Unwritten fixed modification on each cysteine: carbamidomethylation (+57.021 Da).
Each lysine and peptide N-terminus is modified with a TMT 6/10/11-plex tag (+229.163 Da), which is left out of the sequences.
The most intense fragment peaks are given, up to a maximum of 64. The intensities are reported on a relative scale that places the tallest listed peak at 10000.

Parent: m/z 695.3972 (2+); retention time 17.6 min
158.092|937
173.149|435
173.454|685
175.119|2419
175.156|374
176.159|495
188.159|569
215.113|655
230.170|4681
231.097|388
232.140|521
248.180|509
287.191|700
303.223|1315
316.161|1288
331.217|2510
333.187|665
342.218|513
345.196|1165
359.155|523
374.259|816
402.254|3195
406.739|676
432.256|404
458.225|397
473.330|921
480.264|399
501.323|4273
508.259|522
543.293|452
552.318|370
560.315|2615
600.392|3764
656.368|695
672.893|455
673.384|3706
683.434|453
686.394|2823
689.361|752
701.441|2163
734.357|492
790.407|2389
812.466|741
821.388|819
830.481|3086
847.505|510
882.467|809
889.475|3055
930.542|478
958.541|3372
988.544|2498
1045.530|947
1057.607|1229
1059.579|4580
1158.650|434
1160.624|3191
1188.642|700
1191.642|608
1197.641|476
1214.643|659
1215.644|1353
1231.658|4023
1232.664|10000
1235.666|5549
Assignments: 158.092 = y(1)-NH3, 175.119 = y(1), 215.113 = y(2)-NH3, 230.170 = intact tag, 231.097 = internal TE, 232.140 = y(2), 303.223 = a(1), 316.161 = y(3)-NH3, 331.217 = b(1), 333.187 = y(3), 359.155 = internal TEQ, 374.259 = a(2), 402.254 = b(2), 432.256 = y(4), 458.225 = internal VTEQ, 473.330 = a(3), 501.323 = b(3), 543.293 = y(5)-NH3, 560.315 = y(5), 600.392 = b(4), 683.434 = b(5)-H2O, 686.394 = p-H2O++, 689.361 = y(6), 701.441 = b(5), 790.407 = y(7), 812.466 = b(6)-H2O, 830.481 = b(6), 889.475 = y(8), 930.542 = a(7), 958.541 = b(7), 988.544 = y(9), 1057.607 = b(8), 1059.579 = y(10), 1158.650 = b(9)
Putative IDs:
#1 TAVVTEQVTGR 99%
Mods: only the fixed ones
Chemical formula: C56[13C]4H105N16[15N]O20
Monoisotopic mass: 1388.7826 Da
From protein: Aldose 1-epimerase (T23J7.130, Q9STT3)
Position in protein: 274-284
Neutral mass: 1388.780 Da

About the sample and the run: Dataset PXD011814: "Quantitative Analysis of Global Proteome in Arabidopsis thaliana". Organism: Arabidopsis thaliana. Sample conditions: material: seedling. Enzyme: trypsin. The spectra come from Q Exactive, and fragmentation was by HCD.